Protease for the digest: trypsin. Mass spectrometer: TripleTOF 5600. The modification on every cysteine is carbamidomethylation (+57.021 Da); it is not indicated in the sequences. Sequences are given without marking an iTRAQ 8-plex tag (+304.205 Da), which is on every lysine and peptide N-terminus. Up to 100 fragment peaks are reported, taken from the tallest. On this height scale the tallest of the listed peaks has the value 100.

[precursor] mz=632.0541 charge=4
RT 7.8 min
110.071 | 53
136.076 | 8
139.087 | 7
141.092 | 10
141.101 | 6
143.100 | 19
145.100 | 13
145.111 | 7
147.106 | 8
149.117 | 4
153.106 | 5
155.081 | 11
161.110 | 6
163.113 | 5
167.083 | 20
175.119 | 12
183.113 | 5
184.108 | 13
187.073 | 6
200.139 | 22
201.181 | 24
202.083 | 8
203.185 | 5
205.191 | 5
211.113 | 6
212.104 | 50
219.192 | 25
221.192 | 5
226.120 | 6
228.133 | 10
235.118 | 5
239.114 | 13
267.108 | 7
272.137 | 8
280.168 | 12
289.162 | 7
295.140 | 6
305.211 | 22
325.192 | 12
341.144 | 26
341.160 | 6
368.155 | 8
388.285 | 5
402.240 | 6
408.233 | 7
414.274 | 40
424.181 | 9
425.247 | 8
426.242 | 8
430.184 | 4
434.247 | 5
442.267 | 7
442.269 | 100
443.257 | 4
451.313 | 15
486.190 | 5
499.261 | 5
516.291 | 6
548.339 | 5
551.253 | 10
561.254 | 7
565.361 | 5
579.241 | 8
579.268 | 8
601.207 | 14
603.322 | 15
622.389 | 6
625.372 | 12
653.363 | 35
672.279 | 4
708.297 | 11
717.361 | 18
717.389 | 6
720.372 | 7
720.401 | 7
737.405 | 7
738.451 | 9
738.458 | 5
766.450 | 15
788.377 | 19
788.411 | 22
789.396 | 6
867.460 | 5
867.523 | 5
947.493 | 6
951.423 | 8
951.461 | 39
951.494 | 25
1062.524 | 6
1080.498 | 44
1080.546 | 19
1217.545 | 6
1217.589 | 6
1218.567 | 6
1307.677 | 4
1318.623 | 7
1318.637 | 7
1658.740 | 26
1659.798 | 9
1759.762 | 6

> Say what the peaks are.
y1 +R = 175.119, y2 +N = 289.162, y3 +L = 402.240, y4 +N = 516.291, y5 +S = 603.322, y6 +N = 717.361, y7 +A = 788.411, y8 +Y = 951.461, y9 +E = 1080.498, y10 +H = 1217.545, y11 +T = 1318.623, y15 = 1658.740, y16 +T = 1759.762, b1 +H = 442.269, b3 +PN = 653.363, b4 +I = 766.450, b5 +T = 867.523, b5^2+ = 434.247, b17^2+ = 1062.524, y2-NH3 = 272.137, y4-NH3 = 499.261, y12-H2O^2+ = 708.297, b5-H2O^2+ = 425.247, b6-NH3 = 947.493, a1 = 414.274, a3 = 625.372, a4 = 738.451, internal-PG = 155.081, internal-PN-CO = 184.108, internal-AD = 187.073, internal-NI-CO = 200.139, internal-NS = 202.083, internal-PN = 212.104, internal-PGA = 226.120, internal-NI = 228.133, internal-TH = 239.114, internal-HE = 267.108, internal-PNI = 325.192, internal-PGAD = 341.144, internal-THE = 368.155, immonium H = 110.071, immonium Y = 136.076, cleaved tag = 305.211, y10 isotope = 1218.567

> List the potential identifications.
HPNITPGADTHEYANSNLNR
Confidence: 99%

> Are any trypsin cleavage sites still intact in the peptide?
The peptide contains none.